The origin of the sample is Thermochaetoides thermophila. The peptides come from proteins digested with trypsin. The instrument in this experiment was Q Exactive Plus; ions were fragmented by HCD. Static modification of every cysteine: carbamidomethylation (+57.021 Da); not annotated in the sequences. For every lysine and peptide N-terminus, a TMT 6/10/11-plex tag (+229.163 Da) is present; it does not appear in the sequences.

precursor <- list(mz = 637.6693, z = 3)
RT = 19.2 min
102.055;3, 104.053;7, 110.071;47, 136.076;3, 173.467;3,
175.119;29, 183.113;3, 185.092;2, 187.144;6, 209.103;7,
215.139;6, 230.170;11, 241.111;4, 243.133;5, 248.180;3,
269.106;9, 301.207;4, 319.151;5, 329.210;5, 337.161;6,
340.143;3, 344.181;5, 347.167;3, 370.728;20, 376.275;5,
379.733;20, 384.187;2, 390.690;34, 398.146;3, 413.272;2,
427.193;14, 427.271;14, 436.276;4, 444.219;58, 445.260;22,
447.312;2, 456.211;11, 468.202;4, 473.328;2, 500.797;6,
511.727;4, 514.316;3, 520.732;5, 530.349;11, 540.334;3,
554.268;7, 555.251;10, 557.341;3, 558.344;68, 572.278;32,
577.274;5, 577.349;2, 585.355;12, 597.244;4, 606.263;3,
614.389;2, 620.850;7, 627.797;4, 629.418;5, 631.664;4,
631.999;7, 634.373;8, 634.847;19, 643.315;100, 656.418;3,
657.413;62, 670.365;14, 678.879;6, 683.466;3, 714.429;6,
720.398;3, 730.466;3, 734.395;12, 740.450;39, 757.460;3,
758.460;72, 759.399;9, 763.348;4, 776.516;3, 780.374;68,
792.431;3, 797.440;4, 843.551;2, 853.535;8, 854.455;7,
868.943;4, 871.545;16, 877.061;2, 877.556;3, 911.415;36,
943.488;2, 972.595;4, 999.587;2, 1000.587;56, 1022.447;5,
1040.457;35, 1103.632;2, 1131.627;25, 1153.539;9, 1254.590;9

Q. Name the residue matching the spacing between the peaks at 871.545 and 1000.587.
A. The residue mass of glutamate (E) is 129.043, which matches the gap of 129.042.

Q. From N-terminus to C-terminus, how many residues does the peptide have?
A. 16 residues long.

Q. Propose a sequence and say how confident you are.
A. AGSIVTIEMHAQPGDR (prob. 0.99)

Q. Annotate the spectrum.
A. immonium E = 102.055; immonium M = 104.053; immonium H = 110.071; y1 = 175.119; int TI-CO = 187.144; int HA = 209.103; int TI = 215.139; intact tag = 230.170; int MH-CO = 241.111; int IE = 243.133; int MH = 269.106; b1 = 301.207; int HAQ = 337.161; int MHA = 340.143; int TIE = 344.181; y3 = 347.167; y7²⁺ = 390.690; int EMH = 398.146; y4-NH3 = 427.193; y4 = 444.219; b3 = 445.260; y8²⁺ = 456.211; int MHAQ = 468.202; y9-H2O²⁺ = 511.727; y9²⁺ = 520.732; a4 = 530.349; b4-H2O = 540.334; y5-H2O = 554.268; y5-NH3 = 555.251; b4 = 558.344; y5 = 572.278; y10²⁺ = 577.274; y11²⁺ = 627.797; a5 = 629.418; parent-H2O³⁺ = 631.664; parent-NH3³⁺ = 631.999; b10²⁺ = 634.847; y6 = 643.315; b5 = 657.413; b11²⁺ = 670.365; a6 = 730.466; b12²⁺ = 734.395; b6-H2O = 740.450; b6 = 758.460; y7-NH3 = 763.348; y7 = 780.374; a7 = 843.551; b7-H2O = 853.535; b15²⁺ = 868.943; b7 = 871.545; y8 = 911.415; a8 = 972.595; b8 = 1000.587; y9-H2O = 1022.447; y9 = 1040.457; a9 = 1103.632; b9 = 1131.627; y10 = 1153.539; y11 = 1254.590